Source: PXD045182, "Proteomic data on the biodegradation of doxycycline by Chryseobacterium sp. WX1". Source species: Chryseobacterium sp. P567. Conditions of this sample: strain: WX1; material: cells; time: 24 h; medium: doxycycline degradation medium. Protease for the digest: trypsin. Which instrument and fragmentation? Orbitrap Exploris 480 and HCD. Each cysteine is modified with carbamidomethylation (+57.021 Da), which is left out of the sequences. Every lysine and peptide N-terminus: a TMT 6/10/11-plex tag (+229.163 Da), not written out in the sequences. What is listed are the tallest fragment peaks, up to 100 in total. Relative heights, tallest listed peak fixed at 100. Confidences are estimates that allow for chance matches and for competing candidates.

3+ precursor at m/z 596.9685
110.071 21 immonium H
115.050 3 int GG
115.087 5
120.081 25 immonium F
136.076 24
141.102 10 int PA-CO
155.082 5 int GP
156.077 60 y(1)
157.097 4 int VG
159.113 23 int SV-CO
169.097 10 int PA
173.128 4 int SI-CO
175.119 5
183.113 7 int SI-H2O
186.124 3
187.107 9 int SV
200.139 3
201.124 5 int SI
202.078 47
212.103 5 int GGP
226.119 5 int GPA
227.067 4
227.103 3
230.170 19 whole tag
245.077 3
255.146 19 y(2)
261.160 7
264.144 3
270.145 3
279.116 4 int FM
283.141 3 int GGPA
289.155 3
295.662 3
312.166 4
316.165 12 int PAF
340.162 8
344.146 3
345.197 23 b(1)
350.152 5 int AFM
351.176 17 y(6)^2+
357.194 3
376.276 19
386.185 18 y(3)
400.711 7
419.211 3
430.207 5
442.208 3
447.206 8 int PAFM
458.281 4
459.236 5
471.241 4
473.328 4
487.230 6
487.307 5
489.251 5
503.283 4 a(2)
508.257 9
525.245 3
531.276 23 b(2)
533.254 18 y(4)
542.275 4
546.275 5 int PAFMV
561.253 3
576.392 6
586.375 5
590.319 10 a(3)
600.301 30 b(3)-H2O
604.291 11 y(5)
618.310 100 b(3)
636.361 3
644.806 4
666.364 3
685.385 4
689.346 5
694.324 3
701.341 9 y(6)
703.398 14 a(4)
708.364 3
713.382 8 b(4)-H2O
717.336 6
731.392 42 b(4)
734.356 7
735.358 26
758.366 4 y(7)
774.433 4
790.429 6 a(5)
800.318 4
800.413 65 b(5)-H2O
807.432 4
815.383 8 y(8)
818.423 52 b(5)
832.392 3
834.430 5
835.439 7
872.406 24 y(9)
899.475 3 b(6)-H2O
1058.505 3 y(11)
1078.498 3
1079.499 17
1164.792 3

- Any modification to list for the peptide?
  No, none to report.

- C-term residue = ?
  Histidine (H).

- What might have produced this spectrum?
  - DWSISVGGGPAFMVH (0.99)

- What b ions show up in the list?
  b1, b2, b3, b4 and b5.

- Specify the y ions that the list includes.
  y1, y2, y3, y4, y5, y6, y7, y8, y9 and y11.

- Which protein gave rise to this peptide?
  OmpA family protein (EU348_05915, A0A411DK75, Chryseobacterium indologenes), residues 54 to 68.